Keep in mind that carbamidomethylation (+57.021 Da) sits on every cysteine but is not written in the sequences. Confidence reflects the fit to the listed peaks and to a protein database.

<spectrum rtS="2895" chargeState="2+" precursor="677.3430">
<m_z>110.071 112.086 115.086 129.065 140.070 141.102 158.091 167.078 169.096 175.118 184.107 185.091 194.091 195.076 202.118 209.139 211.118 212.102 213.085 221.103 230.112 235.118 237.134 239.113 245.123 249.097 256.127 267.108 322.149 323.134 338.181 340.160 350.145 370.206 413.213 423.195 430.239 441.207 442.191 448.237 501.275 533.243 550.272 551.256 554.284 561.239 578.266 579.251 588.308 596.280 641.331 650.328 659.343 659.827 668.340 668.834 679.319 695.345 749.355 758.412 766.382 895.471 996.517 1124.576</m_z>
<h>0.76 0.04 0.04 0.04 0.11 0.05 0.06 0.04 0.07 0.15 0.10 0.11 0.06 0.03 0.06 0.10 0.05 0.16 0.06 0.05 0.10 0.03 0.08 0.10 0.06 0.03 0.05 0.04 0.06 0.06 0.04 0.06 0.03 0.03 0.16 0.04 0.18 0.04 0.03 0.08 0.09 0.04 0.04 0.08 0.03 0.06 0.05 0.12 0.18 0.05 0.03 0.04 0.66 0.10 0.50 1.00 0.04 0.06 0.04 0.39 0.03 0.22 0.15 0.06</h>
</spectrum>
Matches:
1) QTQTHVASAPASR, 99%
Chemical formula: C55H92N20O20
Error: -6.1 ppm
Cleavages seen: 9 of 12
Protein: AT-rich interactive domain-containing protein 2 (ARID2, Q68CP9)
Taxon: Homo sapiens
Marked peaks: 668.834 [prec-NH3^2+], 110.071 [imm H], 659.343 [y7], 668.340 [prec-H2O^2+], 758.412 [y8], 895.471 [y9], 588.308 [y6], 430.239 [y4], 212.102 [b2-H2O], 413.213 [y4-NH3], 175.118 [y1], 996.517 [y10], 579.251 [b5-NH3], 239.113 [int(TH)], 209.139 [int(HV-CO)], 230.112 [b2], 501.275 [y5], 448.237 [y9^2+], 237.134 [int(HV)], 169.096 [int(AP)], 202.118 [a2], 695.345 [b6], 245.123 [y2-NH3], 1124.576 [y11], 213.085 [b2-NH3], 340.160 [b3-H2O], 158.091 [y1-NH3], 596.280 [b5], 221.103 [int(TH-H2O)], 578.266 [b5-H2O], 211.118 [int(TH-CO)], 141.102 [int(AP-CO)], 256.127 [int(SAP)], 338.181 [int(THV)], 441.207 [b4-H2O], 112.086 [imm R-NH3], 749.355 [b7-NH3], 641.331 [y7-H2O], 442.191 [b4-NH3], 766.382 [b7]

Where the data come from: The sample is from Homo sapiens. Proteins were proteolysed with trypsin. Instrument: Q Exactive; fragmentation: HCD.